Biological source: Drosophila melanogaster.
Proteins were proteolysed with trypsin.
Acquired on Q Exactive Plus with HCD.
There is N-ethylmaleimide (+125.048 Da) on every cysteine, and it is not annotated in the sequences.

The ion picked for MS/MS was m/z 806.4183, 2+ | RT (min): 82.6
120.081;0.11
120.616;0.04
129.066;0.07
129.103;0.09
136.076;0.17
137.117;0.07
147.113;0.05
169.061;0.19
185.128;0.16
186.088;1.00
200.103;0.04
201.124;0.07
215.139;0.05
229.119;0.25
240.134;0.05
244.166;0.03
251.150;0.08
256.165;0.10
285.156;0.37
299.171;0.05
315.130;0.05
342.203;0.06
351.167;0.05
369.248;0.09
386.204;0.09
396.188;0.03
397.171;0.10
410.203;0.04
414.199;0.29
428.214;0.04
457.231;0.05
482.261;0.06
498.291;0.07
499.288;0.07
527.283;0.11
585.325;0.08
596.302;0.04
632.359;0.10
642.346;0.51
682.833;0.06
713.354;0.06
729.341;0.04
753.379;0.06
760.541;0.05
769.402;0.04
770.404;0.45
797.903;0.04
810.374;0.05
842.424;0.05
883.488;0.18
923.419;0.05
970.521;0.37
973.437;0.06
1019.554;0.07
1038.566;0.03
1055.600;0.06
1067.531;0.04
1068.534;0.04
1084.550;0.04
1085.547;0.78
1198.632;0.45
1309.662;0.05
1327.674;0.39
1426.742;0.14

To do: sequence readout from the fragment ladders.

The precursor appears at m/z 806.4183 with charge 2+; its neutral mass is 1610.822 Da.

The y series goes from the C-terminus, and its starting value is water plus a proton (19.018):
y1 185.128: +166.110 = R(+10.01)
y2 256.165: +71.037 = A
y3 369.248: +113.083 = L/I
y4 498.291: +129.043 = E
y5 585.325: +87.034 = S
y6 642.346: +57.021 = G
y7 770.404: +128.058 = Q
y8 883.488: +113.084 = L/I
y9 970.521: +87.033 = S
y10 1085.547: +115.026 = D
y11 1198.632: +113.085 = L/I
y12 1327.674: +129.042 = E
y13 1426.742: +99.068 = V
What remains between the final y ion and the whole peptide (MH+)? 185.09 = a gap that may be A + N, or G + Q (this step gives no order)

b-ion series, N-terminus onward, starting at 1.007 (a proton):
b2 186.088: +185.081 = a gap that may be A + N, or G + Q (this step gives no order)
b3 285.156: +99.068 = V
b4 414.199: +129.043 = E
b5 527.283: +113.084 = L/I
b7 729.341: +202.058 = a gap that may be A + M, or D + S (this step gives no order)
b8 842.424: +113.083 = L/I

Combined: <185.081>VELDSLQGSELAR[Label:13C(6)15N(4)]. These steps give only the mass of each gap. Any L could be I.

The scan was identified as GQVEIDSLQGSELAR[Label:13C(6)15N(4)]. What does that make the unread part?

Gap 185.081 -> GQ (185.080)
Calculated mass 1610.814 Da; observed 1610.822 Da.

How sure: firm, 99%
Fragment ions: 186.088: b2; 1085.547: y10; 642.346: y6; 1198.632: y11; 770.404: y7; 1327.674: y12; 285.156: b3; 970.521: y9; 414.199: b4; 229.119: VE internal; 169.061: b2-NH3; 883.488: y8; 185.128: y1; 1426.742: y13; 527.283: b5; 256.165: y2; 397.171: b4-NH3; 386.204: a4; 369.248: y3; 585.325: y5; 201.124: SL internal; 498.291: y4; 499.288: a5; 342.203: VEI internal; 753.379: y7-NH3; 299.171: LQG internal; 457.231: VEID internal; 842.424: b8; 1309.662: y12-H2O; 797.903: parent-NH3(2+); 729.341: b7; 1068.534: y10-H2O isotope; 1067.531: y10-H2O; 396.188: b4-H2O